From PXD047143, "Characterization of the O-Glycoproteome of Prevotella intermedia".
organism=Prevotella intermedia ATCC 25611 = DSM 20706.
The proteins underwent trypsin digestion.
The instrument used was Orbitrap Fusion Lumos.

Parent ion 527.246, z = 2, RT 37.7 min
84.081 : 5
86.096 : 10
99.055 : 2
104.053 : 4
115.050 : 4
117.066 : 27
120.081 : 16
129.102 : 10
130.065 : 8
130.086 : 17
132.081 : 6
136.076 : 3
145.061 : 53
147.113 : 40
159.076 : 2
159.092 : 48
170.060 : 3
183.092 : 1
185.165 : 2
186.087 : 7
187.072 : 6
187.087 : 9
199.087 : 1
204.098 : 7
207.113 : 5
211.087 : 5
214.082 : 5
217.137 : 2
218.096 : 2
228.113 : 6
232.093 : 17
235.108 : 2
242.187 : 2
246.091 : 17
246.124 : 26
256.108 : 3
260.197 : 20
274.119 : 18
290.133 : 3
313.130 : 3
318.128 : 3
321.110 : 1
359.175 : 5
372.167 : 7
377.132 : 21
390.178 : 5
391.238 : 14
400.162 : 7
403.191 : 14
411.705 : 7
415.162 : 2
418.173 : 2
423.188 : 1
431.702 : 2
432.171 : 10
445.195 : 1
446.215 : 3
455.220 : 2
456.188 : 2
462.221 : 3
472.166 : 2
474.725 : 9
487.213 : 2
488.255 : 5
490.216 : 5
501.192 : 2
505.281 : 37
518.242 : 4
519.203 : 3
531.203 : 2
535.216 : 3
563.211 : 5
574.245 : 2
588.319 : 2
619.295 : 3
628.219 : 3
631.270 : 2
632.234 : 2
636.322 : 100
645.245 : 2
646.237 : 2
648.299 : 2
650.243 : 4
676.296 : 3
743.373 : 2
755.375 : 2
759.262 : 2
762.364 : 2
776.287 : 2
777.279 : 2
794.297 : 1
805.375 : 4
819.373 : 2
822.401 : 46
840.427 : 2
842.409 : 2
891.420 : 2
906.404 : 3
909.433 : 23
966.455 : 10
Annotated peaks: {"84.081": "immonium K-NH3", "86.096": "immonium L/I", "104.053": "immonium M", "117.066": "a2", "129.102": "y1-H2O", "130.086": "y1-NH3", "145.061": "b2", "147.113": "y1", "159.092": "immonium W", "204.098": "a3", "214.082": "b3-H2O", "218.096": "internal MN-CO", "232.093": "b3", "242.187": "y2-H2O", "246.091": "internal MN", "246.124": "internal SW-CO", "256.108": "internal SW-H2O", "260.197": "y2", "274.119": "internal SW", "290.133": "internal WM-CO", "318.128": "internal WM", "359.175": "internal NMI", "377.132": "internal MNM", "390.178": "a4", "391.238": "y3", "400.162": "b4-H2O", "403.191": "y6-NH3++", "411.705": "y6++", "418.173": "b4", "432.171": "internal WMN", "446.215": "y7-H2O++", "455.220": "y7++", "474.725": "y8-H2O++", "488.255": "y4-NH3", "490.216": "internal MNMI", "505.281": "y4", "518.242": "p-H2O++", "519.203": "internal SWMN", "531.203": "b5-H2O", "563.211": "internal WMNM", "619.295": "y5-NH3", "636.322": "y5", "645.245": "b6-H2O", "776.287": "b7-H2O", "794.297": "b7", "805.375": "y6-NH3", "822.401": "y6", "891.420": "y7-H2O", "909.433": "y7", "966.455": "y8"}
Peptide: SGSWMNMIK (very strong, 99%)
Elemental formula: C45H72N12O13S2